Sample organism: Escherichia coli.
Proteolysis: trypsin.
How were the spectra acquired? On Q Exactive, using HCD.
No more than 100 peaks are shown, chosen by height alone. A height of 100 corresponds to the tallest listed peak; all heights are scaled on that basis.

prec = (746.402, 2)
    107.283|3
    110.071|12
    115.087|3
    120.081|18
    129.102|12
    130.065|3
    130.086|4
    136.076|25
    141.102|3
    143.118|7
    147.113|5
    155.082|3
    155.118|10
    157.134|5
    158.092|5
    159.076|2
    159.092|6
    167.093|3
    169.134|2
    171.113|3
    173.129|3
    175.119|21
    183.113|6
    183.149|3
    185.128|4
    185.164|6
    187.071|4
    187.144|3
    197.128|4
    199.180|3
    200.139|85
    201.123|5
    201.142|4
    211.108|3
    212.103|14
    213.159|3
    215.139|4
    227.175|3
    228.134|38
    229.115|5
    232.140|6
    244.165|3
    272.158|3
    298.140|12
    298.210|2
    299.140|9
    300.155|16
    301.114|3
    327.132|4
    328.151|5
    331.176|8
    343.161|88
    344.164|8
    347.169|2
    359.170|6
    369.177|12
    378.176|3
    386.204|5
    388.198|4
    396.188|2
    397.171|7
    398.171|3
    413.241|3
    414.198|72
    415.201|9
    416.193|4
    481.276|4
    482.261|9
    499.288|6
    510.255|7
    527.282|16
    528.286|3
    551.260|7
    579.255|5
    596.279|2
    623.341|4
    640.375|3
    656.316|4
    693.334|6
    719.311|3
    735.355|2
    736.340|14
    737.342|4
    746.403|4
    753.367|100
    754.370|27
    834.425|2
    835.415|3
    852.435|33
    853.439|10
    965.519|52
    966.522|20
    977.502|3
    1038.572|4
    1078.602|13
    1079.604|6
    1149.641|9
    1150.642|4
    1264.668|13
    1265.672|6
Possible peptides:
1. [Carbamidomethyl]-GLDAILVPGGFGYR (0.65)
2. something unlisted (0.35)
Ions assigned:
175.119 → y1
656.316 → y6
753.367 → y7
852.435 → y8
965.519 → y9
1078.602 → y10
1149.641 → y11
1264.668 → y12
228.134 → b2
343.161 → b3
414.198 → b4
527.282 → b5
158.092 → y1-NH3
378.176 → y3-NH3
736.340 → y7-NH3
835.415 → y8-NH3
396.188 → b4-H2O
200.139 → a2
386.204 → a4
499.288 → a5
746.403 → p 2+
155.082 → int PG
157.134 → int AI-CO
159.076 → int DA-CO
169.134 → int VP-CO
185.128 → int AI
185.164 → int LV-CO
187.071 → int DA
197.128 → int VP
199.180 → int IL-CO
212.103 → int PGG
213.159 → int LV
227.175 → int IL
298.210 → int AIL
300.155 → int LDA
359.170 → int PGGF
413.241 → int LDAI
416.193 → int PGGFG
579.255 → int PGGFGY
120.081 → F immonium
136.076 → Y immonium
201.142 → a2 M+1
344.164 → b3 M+1
415.201 → b4 M+1
528.286 → b5 M+1
737.342 → y7-NH3 M+1
754.370 → y7 M+1
853.439 → y8 M+1
966.522 → y9 M+1
1079.604 → y10 M+1
1150.642 → y11 M+1
1265.672 → y12 M+1